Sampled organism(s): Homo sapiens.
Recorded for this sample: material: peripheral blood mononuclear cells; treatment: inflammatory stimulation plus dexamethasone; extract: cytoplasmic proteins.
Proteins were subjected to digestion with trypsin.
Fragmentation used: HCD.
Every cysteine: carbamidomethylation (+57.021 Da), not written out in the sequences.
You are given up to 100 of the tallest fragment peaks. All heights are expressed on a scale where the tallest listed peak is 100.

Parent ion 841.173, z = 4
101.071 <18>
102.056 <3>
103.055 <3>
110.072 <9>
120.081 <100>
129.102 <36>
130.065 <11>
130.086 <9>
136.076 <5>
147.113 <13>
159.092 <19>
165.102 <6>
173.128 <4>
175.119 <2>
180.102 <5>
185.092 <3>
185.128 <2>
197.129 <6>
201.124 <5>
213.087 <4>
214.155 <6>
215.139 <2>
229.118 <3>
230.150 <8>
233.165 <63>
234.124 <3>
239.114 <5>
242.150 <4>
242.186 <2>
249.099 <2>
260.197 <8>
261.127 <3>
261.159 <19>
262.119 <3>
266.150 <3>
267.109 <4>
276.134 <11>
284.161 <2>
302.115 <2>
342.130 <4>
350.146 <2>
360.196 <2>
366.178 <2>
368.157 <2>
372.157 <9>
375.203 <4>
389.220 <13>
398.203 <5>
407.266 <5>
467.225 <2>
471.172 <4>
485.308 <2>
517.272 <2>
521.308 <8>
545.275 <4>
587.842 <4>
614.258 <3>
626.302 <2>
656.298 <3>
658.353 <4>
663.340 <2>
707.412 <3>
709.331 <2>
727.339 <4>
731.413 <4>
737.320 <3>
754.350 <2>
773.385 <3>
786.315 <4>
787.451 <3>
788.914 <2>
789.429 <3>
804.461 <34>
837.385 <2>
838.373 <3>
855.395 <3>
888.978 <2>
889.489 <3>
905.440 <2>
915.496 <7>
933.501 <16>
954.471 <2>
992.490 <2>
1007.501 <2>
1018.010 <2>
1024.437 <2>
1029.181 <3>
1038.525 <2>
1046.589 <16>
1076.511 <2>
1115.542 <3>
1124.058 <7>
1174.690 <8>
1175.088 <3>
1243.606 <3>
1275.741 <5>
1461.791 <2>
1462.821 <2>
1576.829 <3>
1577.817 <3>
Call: LFQLM[+15.9949]VEHTPDEESIDWTKIEPSVNFLK
Chance of being right: 0.99
Modifications: oxidation on M5 | Intensity explained: 81% | Cleavages seen: 17 of 27 | Organism: Homo sapiens | Measured neutral mass: 3360.663 Da | Order not shown by the fragments: L1-F2, L4-T9, P10-D11, S14-I15, S23-V24
Fragment ions: 101.071 [imm(Q)], 102.056 [imm(E)], 110.072 [imm(H)], 120.081 [imm(F)], 129.102 [y1-H2O], 130.086 [y1-NH3], 147.113 [y1], 159.092 [imm(W)], 173.128 [int SI-CO], 185.092 [int PS], 201.124 [int SI], 213.087 [int PD], 214.155 [int QL-CO], 229.118 [int VE], 230.150 [int TK], 233.165 [a2], 234.124 [int NF-CO], 239.114 [int HT], 242.150 [int QL], 242.186 [y2-H2O], 249.099 [int EH-H2O], 260.197 [y2], 261.127 [int LM[+15.9949]], 261.159 [b2], 262.119 [int NF], 266.150 [int PSV-H2O], 267.109 [int EH], 276.134 [int FQ], 284.161 [int PSV], 302.115 [int DW], 342.130 [int PDE], 350.146 [int EHT-H2O], 360.196 [int LM[+15.9949]V], 366.178 [int VEH], 368.157 [int EHT], 375.203 [int NFL], 389.220 [b3], 398.203 [int PSVN], 407.266 [y3], 467.225 [int VEHT], 471.172 [int PDEE], 521.308 [y4], 545.275 [int PSVNF], 587.842 [y10++], 658.353 [int PSVNFL], 707.412 [y6], 731.413 [y12++], 788.914 [y13++], 804.461 [y7], 888.978 [y15++], 915.496 [y8-H2O], 933.501 [y8], 1018.010 [y17++], 1046.589 [y9], 1115.542 [b9], 1124.058 [y19++], 1174.690 [y10], 1275.741 [y11], 1461.791 [y12], 1576.829 [y13]